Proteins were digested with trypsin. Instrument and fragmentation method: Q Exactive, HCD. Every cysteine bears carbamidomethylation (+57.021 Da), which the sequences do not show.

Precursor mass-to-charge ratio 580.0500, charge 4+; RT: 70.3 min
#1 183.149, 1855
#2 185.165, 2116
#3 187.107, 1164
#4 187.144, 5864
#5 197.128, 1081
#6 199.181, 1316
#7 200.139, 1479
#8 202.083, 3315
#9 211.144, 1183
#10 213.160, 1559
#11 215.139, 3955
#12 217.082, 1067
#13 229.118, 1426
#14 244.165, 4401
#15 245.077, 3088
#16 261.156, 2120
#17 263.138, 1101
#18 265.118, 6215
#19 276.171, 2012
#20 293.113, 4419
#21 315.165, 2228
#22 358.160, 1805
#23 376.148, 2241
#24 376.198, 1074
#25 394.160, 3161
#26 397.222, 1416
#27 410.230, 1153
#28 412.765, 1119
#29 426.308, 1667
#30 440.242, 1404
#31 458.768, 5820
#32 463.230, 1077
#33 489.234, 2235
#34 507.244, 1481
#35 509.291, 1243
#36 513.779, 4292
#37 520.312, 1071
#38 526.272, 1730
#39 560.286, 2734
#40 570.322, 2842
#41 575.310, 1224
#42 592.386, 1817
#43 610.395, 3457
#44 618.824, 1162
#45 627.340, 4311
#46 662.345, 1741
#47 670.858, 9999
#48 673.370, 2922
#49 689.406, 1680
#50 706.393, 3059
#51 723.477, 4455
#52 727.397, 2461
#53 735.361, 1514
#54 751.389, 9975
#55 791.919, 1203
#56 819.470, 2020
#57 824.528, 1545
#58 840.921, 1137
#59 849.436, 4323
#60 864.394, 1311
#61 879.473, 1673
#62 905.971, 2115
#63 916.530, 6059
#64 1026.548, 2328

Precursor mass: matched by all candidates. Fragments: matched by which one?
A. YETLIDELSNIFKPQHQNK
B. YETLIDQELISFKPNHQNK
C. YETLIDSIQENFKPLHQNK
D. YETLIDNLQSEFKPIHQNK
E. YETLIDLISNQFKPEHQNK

Chosen: A (YETLIDELSNIFKPQHQNK).

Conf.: 0.99
Marked peaks: 187.144 = internal TL-CO, 197.128 = internal TL-H2O, 202.083 = internal SN, 215.139 = internal TL, 217.082 = internal DE-CO, 229.118 = internal ID, 245.077 = internal DE, 261.156 = y2, 265.118 = a2, 276.171 = internal FK, 293.113 = b2, 315.165 = internal LSN, 358.160 = internal IDE, 376.148 = b3-H2O, 376.198 = y6++, 394.160 = b3, 440.242 = y7++, 489.234 = b4-H2O, 507.244 = b4, 513.779 = y8++, 526.272 = y4, 570.322 = y9++, 618.824 = y10-NH3++, 627.340 = y10++, 662.345 = y11-NH3++, 670.858 = y11++, 727.397 = y12++, 735.361 = b6, 751.389 = y6, 791.919 = y13++, 840.921 = y14-NH3++, 849.436 = y14++, 864.394 = b7, 879.473 = y7, 905.971 = y15++, 1026.548 = y8